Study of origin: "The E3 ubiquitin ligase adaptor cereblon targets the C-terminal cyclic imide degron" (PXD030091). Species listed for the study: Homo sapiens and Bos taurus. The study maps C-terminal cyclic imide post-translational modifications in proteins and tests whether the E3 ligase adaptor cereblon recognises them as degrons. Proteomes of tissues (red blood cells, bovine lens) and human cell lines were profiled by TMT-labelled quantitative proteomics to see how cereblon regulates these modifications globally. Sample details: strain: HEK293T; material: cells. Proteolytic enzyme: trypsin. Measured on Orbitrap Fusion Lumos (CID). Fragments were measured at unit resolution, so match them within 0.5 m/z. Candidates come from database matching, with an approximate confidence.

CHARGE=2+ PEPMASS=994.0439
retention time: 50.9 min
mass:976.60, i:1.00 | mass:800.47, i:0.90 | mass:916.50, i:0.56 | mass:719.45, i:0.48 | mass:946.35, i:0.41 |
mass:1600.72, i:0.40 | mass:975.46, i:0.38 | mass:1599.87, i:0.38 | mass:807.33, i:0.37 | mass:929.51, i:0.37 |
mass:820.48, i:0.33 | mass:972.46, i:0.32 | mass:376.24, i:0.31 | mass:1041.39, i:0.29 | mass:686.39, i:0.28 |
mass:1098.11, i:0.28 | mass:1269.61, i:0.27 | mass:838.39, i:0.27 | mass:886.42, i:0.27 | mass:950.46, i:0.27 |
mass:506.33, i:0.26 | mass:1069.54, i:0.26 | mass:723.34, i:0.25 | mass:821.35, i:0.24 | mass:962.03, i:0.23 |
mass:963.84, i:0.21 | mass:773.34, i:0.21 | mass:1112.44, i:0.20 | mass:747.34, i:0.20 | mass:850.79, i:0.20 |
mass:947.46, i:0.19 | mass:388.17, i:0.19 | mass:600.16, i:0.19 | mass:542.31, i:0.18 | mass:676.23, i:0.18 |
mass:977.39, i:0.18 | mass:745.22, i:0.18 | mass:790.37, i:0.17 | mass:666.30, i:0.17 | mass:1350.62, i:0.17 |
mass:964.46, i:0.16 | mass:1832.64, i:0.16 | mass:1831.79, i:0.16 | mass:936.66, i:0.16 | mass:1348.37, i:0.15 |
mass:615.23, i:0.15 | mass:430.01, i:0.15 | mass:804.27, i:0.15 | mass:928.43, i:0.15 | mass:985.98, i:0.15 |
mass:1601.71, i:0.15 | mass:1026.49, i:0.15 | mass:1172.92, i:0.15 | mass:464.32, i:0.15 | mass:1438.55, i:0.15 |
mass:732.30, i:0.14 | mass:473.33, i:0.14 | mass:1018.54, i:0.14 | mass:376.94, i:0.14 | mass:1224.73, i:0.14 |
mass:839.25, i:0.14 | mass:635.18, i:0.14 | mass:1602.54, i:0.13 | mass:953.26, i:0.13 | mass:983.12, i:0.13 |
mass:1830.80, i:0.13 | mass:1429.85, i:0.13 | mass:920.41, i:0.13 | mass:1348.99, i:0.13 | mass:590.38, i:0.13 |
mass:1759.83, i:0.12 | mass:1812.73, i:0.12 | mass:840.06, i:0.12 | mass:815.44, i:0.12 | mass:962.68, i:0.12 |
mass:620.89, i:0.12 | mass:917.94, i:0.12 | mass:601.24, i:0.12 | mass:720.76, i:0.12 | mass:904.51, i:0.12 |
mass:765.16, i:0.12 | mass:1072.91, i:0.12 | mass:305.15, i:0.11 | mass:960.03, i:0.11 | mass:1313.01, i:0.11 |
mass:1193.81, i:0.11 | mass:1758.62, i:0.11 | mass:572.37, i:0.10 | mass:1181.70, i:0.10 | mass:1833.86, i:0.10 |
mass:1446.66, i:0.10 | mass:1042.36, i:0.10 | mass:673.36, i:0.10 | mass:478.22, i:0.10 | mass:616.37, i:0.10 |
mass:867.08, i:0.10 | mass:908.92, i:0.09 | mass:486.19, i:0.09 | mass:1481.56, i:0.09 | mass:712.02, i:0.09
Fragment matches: {"506.33": "y4", "747.34": "y6 +LQ", "946.35": "y9 +GAA", "723.34": "y14++", "1599.87": "y16 +PG", "800.47": "y16++", "850.79": "y17++ +T", "388.17": "b2 +[TMT6plex]-GT", "904.51": "b8", "1041.39": "b9 +H", "1481.56": "b14", "1812.73": "b17 +PHP", "815.44": "b7-H2O", "886.42": "b8-H2O", "542.31": "b4 or y10++", "947.46": "y9 isotope", "1042.36": "b9 isotope", "1600.72": "y16 isotope"}
Match: [TMT6plex]-GTPGPPPAHGAALQPHPR, probability 98%
Formula: C86[13C]4H140N27[15N]O23 | Mass error: -0.9 ppm | Explained intensity: 24% | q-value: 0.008 | Source protein: Thyroid receptor-interacting protein 6 (TRIP6, Q15654) | Position in protein: 26-43 | Species: Homo sapiens